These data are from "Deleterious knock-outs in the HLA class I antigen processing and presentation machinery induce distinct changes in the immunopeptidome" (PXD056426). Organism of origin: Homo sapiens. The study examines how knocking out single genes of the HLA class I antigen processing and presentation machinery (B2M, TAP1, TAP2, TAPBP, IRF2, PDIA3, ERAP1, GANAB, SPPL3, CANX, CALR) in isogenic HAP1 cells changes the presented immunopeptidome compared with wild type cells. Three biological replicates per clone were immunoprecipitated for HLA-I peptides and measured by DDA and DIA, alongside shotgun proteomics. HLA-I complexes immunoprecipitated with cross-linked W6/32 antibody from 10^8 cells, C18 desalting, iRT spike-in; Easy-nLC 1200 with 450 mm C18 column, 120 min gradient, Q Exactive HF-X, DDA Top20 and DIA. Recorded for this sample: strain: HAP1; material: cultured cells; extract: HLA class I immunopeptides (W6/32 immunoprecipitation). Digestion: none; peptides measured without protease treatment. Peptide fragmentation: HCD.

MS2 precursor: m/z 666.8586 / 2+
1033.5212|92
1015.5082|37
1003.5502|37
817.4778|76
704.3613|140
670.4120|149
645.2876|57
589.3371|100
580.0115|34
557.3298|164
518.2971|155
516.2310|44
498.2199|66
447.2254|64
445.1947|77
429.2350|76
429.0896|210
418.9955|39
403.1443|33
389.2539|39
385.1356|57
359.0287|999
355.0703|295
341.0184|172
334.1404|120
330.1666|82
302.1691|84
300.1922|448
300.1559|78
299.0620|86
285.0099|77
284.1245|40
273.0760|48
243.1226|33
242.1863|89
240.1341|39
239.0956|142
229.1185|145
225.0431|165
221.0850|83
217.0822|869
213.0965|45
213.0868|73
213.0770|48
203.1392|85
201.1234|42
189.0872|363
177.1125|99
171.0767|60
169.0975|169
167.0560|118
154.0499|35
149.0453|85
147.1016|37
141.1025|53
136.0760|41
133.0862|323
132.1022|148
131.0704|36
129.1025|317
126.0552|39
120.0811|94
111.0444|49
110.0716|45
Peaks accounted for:
y1 +L 132.1022
y2 +A 203.1392
y3 +P 300.1922
y4 +E 429.2350
y5 +K 557.3298
y6 +L 670.4120
y7 +F 817.4778
y9 +DA 1003.5502
b2 +SE 217.0822
b3 +L 330.1666
b4 +D 445.1947
b5 +A 516.2310
b9 1033.5212
b5-18 498.2199
b6-18 645.2876
b9-18 1015.5082
a2 189.0872
a3 302.1691
LDA internal 300.1559
DAF internal 334.1404
FLK internal 389.2539
LDAF internal 447.2254
FLKE internal 518.2971
imm(F) 120.0811
Shortlist:
* SELDAFLKEPAL: 99%
Calculated mass: 1331.6973 Da
Error: +4.0 ppm
Bonds covered: 10 of 11
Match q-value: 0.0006
From protein: Proteasome activator complex subunit 1 (PSME1, Q06323)
Position in protein: 38-49
Measured neutral mass: 1331.703 Da
Order not shown by the fragments: S1-E2